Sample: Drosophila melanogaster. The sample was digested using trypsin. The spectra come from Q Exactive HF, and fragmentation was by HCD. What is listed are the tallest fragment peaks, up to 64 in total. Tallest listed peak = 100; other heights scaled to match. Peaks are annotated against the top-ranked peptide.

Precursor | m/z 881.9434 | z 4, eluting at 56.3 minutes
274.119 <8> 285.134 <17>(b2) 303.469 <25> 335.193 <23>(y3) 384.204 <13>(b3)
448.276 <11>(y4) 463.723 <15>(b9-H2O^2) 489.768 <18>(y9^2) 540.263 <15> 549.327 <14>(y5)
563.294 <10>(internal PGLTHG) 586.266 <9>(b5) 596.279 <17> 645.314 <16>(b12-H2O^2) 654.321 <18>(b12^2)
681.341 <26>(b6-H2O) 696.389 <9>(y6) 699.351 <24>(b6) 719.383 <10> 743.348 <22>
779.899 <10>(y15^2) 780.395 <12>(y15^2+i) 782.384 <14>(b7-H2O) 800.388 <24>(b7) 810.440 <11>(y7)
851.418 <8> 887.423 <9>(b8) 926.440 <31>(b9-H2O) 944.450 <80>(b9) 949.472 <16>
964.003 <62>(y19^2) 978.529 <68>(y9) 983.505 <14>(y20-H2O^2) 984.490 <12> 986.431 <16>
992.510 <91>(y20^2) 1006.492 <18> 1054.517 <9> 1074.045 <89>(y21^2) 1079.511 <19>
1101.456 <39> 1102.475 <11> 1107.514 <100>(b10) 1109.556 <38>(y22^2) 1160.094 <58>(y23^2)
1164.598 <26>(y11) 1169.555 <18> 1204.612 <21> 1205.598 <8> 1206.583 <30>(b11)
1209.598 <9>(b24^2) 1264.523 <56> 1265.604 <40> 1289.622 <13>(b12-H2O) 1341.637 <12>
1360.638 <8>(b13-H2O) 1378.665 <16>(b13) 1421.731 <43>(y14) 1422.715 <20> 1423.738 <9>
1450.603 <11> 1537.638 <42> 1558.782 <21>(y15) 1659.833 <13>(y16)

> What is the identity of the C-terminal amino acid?
Lysine, written K.

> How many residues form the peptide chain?
The peptide has 34 residues.

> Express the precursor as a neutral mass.
A neutral mass of 3523.744 Da follows from (m/z − 1.00728) × 4.

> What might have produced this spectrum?
FHVDSITSGYVTAYGPGLTHGVTGEPANFTISTK (0.99)
Another precursor seems to contribute: LISWYDNEFGYSNR (2+, m/z 882.41): 596.279 = y5, 743.348 = y6, 986.431 = y8, 1101.456 = y9, 1264.523 = y10, 1450.603 = y11, 1537.638 = y12